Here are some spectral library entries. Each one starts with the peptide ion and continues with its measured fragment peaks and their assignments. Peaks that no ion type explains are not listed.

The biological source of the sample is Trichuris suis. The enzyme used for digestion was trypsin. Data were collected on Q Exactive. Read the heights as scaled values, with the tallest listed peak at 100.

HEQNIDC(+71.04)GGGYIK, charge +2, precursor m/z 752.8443
-----
'110.072': 100 <imm. H>
'129.102': 37 <y1-H2O>
'130.086': 24 <y1-NH3>
'136.076': 26 <imm. Y>
'147.113': 32 <y1>
'239.114': 16 <a2>
'249.098': 14 <b2-H2O>
'260.197': 9 <y2>
'267.109': 36 <b2>
'377.156': 11 <b3-H2O>
'395.168': 4 <b3>
'480.280': 3 <y4>
'509.212': 7 <b4>
'537.303': 4 <y5>
'594.322': 9 <y6>
'622.292': 8 <b5>
'737.318': 12 <b6>
'768.371': 17 <y7>
'883.398': 14 <y8>
'996.479': 4 <y9>
'1064.432': 3 <b10-H2O>
'1082.431': 15 <b10>
'1110.522': 7 <y10>
'1217.500': 5 <a11>
'1220.570': 4 <y11-H2O>
'1221.557': 10 <y11-NH3>
'1238.577': 8 <y11>
'1245.492': 11 <b11>
'1358.577': 3 <b12>
'1367.630': 9 <y12>
-----
Confidence: 0.90

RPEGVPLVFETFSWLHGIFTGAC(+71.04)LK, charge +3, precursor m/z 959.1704
-----
'249.124': 7 <int. TF>
'251.151': 8 <int. LH>
'254.162': 11 <b2>
'260.197': 16 <y2>
'274.119': 7 <int. SW>
'277.118': 11 <int. FE>
'308.171': 12 <int. LHG>
'318.677': 7 <b6^2>
'383.200': 12 <b3>
'424.754': 10 <b8^2>
'434.244': 27 <y3>
'498.288': 12 <b9^2>
'511.300': 7 <a5>
'539.293': 29 <b5>
'559.295': 38 <y10^2>
'562.303': 19 <y5>
'604.328': 17 <b11-H2O^2>
'613.334': 19 <b11^2>
'663.351': 25 <y6>
'677.865': 10 <b12-H2O^2>
'721.374': 9 <b13-H2O^2>
'730.385': 10 <b13^2>
'749.432': 35 <b7>
'810.418': 44 <y7>
'814.417': 13 <b14-H2O^2>
'820.509': 11 <a8>
'848.500': 78 <b8>
'923.504': 20 <y8>
'948.493': 16 <b16^2>
'953.502': 12 <precursor-NH3^3>
'977.006': 26 <b17^2>
'980.523': 100 <y9>
'995.568': 24 <b9>
'1033.549': 19 <b18^2>
'1096.617': 7 <a10>
'1107.585': 15 <b10-NH3>
'1117.583': 80 <y10>
'1124.611': 32 <b10>
'1149.100': 9 <b20-NH3^2>
'1177.608': 7 <b21-NH3^2>
'1186.126': 7 <b21^2>
'1207.648': 16 <b11-H2O>
'1221.643': 14 <b22^2>
'1225.654': 15 <b11>
'1230.665': 28 <y11>
'1372.729': 10 <b12>
'1416.742': 11 <y12>
'1441.749': 25 <b13-H2O>
'1459.759': 23 <b13>
'1503.780': 13 <y13>
'1617.841': 11 <a14>
'1645.848': 16 <b14>
'1730.933': 21 <a15>
'1758.929': 36 <b15>
-----
Confidence: 0.90

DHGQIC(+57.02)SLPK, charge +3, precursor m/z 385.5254
-----
'84.045': 9 <imm. Q-NH3>
'84.081': 32 <imm. K-NH3>
'86.097': 100 <imm. L/I>
'101.107': 4 <imm. K>
'110.072': 14 <imm. H>
'129.102': 28 <y1-H2O>
'130.087': 8 <y1-NH3>
'133.043': 33 <imm. C(cam)>
'147.113': 17 <y1>
'173.129': 9 <int. SL-CO>
'183.149': 2 <int. LP-CO>
'186.089': 2 <int. GQ>
'201.124': 4 <int. SL>
'211.144': 3 <int. LP>
'225.098': 3 <a2>
'226.155': 17 <y2-H2O>
'230.059': 3 <int. C(+57.02)S-H2O>
'244.166': 84 <y2>
'248.071': 3 <int. C(+57.02)S>
'253.093': 34 <b2>
'292.105': 5 <b3-H2O>
'310.114': 15 <b3>
'323.146': 3 <int. HGQ>
'357.249': 4 <y3>
'410.178': 9 <a4>
'420.163': 6 <b4-H2O>
'438.173': 51 <b4>
'444.282': 15 <y4>
'534.234': 4 <b5-NH3>
'551.254': 12 <b5>
'604.312': 11 <y5>
-----
Confidence: 0.99

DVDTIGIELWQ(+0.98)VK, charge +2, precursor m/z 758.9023
-----
'129.102': 43 <y1-H2O>
'130.086': 16 <y1-NH3>
'143.118': 7 <int. IG-CO>
'147.113': 28 <y1>
'159.092': 38 <imm. W>
'171.113': 12 <int. IG>
'187.108': 100 <a2>
'187.144': 10 <int. TI-CO>
'189.087': 9 <int. DT-CO>
'199.072': 9 <int. DT-H2O>
'201.124': 11 <int. Q(+0.98)V-CO>
'215.103': 54 <b2>
'215.140': 7 <int. TI>
'217.082': 26 <int. DT>
'229.119': 8 <int. Q(+0.98)V>
'243.135': 7 <int. IE>
'246.181': 15 <y2>
'300.154': 14 <int. GIE>
'316.127': 8 <int. WQ(+0.98)>
'330.128': 19 <b3>
'357.211': 14 <y3-H2O>
'375.222': 7 <y3>
'413.166': 33 <b4-H2O>
'413.238': 9 <int. IGIE>
'415.195': 6 <int. WQ(+0.98)V>
'429.215': 9 <int. ELW>
'431.177': 29 <b4>
'526.251': 8 <b5-H2O>
'544.263': 7 <b5>
'561.308': 15 <y4>
'674.389': 10 <y5>
'803.436': 14 <y6>
'973.538': 63 <y8>
'1086.631': 6 <y9>
'1302.693': 6 <y11>
-----
Confidence: 0.99